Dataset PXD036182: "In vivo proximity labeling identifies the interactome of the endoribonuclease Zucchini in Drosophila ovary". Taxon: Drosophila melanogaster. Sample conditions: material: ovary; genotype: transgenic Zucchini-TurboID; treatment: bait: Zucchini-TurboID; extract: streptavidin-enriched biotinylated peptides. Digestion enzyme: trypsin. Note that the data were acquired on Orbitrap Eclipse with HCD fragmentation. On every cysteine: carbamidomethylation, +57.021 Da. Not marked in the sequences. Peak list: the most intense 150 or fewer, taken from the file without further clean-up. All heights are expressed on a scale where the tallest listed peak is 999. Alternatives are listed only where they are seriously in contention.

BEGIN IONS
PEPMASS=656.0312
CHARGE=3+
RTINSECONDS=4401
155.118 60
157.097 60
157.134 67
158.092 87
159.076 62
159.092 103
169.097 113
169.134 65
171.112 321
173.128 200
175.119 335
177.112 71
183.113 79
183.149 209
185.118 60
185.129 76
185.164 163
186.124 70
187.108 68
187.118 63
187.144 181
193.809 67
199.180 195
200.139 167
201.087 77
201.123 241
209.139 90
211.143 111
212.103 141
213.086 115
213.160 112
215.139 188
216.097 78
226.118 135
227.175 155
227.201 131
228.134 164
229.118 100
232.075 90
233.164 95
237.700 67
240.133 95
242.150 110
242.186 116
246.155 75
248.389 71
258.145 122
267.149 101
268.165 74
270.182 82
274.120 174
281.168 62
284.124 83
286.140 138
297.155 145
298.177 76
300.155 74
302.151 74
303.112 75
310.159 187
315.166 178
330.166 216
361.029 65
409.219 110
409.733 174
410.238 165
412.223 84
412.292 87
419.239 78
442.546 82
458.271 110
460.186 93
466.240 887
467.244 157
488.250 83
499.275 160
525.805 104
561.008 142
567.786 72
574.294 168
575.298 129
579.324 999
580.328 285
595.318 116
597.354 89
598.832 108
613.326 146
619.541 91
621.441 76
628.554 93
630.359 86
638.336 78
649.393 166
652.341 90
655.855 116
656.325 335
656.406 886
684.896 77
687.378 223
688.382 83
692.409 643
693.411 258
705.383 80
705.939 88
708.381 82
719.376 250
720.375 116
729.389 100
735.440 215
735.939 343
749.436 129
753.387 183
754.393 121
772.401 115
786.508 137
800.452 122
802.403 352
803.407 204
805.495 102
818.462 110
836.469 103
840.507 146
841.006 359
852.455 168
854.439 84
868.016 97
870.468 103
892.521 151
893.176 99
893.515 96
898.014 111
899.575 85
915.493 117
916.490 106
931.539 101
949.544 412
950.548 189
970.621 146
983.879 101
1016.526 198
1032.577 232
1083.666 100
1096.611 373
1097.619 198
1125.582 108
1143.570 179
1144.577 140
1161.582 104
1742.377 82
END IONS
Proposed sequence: VAGSGAGIGTVFGSLIIGYAR, high
Modified residues: none; Bond coverage: 14 of 20; Order taken from the database: V1-A2, G5-I8, G9-V11
Peak labels: [(175.119, "y1"), (246.155, "y2"), (409.219, "y3"), (466.240, "y4"), (579.324, "y5"), (692.409, "y6"), (805.495, "y7"), (892.521, "y8"), (949.544, "y9"), (1096.611, "y10"), (171.112, "b2"), (228.134, "b3"), (315.166, "b4"), (613.326, "b8"), (870.468, "b11"), (1161.582, "b14"), (158.092, "y1-NH3"), (931.539, "y9-H2O"), (297.155, "b4-H2O"), (595.318, "b8-H2O"), (652.341, "b9-H2O"), (753.387, "b10-H2O"), (852.455, "b11-H2O"), (1143.570, "b14-H2O"), (200.139, "a3"), (216.097, "internal AGS"), (240.133, "internal GTV-H2O"), (242.150, "internal AGI"), (258.145, "internal GTV"), (467.244, "y4 13C"), (580.328, "y5 13C"), (693.411, "y6 13C"), (754.393, "b10-H2O 13C"), (950.548, "y9 13C"), (1097.619, "y10 13C"), (1144.577, "b14-H2O 13C")]